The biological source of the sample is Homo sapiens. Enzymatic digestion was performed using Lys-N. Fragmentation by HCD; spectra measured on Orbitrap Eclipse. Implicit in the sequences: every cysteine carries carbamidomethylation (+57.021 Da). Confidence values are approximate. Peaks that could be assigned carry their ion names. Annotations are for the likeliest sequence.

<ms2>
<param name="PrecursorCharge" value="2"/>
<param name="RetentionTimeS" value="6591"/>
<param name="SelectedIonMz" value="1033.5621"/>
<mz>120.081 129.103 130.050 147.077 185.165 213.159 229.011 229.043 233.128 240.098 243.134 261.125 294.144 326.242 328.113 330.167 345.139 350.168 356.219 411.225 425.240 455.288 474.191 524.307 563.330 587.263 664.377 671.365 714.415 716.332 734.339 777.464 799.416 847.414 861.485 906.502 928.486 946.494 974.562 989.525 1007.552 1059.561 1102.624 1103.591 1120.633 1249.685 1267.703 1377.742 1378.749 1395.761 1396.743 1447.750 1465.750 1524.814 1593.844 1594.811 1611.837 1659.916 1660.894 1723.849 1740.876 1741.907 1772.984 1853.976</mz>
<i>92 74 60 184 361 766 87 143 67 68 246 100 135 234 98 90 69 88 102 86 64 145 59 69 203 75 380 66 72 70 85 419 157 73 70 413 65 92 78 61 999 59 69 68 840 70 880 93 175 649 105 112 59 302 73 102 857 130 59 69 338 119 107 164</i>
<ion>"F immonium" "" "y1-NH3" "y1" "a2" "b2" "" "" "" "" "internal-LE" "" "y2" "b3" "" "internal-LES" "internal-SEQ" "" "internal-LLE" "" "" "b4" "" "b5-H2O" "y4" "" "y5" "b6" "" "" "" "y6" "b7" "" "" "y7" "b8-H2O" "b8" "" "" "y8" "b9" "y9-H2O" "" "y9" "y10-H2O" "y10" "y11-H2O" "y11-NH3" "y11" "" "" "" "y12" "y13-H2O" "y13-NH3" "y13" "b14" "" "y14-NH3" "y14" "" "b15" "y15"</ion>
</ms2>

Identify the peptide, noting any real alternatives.
VLLESEQFLTELTRLFQ (99%)

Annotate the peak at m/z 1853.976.
At m/z 1853.976: y15, corresponding to the last 15 residues (LESEQFLTELTRLFQ), charge 1+.